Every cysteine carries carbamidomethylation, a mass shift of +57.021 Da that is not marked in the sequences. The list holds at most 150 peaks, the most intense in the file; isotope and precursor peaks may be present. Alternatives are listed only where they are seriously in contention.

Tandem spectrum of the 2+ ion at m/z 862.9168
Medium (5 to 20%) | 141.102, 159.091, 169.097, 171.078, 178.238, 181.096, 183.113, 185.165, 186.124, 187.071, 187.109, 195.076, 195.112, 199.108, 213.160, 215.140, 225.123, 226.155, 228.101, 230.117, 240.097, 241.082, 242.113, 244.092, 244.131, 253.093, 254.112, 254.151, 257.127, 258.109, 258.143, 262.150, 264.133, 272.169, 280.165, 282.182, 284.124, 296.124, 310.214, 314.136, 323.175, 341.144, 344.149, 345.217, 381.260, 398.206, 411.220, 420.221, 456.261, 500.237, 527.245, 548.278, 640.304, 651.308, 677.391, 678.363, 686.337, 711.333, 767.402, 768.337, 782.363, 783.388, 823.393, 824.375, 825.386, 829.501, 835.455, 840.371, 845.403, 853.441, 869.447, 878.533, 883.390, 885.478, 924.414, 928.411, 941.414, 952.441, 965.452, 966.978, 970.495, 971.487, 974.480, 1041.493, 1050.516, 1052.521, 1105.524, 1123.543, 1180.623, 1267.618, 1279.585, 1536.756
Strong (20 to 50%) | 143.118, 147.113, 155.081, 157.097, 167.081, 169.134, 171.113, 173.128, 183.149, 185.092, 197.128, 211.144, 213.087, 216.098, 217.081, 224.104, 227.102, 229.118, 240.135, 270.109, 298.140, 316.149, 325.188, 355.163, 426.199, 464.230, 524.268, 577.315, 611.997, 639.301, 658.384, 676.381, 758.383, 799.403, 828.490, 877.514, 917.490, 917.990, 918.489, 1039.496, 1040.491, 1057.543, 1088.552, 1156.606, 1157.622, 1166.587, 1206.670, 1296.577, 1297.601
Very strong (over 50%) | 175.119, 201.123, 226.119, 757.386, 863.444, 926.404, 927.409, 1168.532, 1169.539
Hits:
1. DLSLQEISAEDMAFR (99%)
Molecular formula: C73H117N19O27S
Precursor error: +6.0 ppm
Matched intensity: 22%
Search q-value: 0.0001
Protein's organism: Mus musculus
Ions assigned: [(175.119, "y1"), (201.123, "a2"), (229.118, "b2"), (298.140, "b3-18"), (316.149, "b3"), (411.220, "b4-18"), (524.268, "y4"), (639.301, "y5"), (640.304, "y5 isotope"), (686.337, "b6"), (768.337, "y6"), (926.404, "y8"), (927.409, "y8 isotope"), (928.411, "y8 2nd isotope"), (1039.496, "y9"), (1040.491, "y9 isotope"), (1041.493, "y9 2nd isotope"), (1168.532, "y10"), (1169.539, "y10 isotope"), (1279.585, "y11-17"), (1296.577, "y11")]

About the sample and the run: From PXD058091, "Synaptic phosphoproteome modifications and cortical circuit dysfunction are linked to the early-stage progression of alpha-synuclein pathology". The sample was taken from Mus musculus. enzyme=trypsin. Instrument: Orbitrap Fusion Lumos (fragmentation by HCD).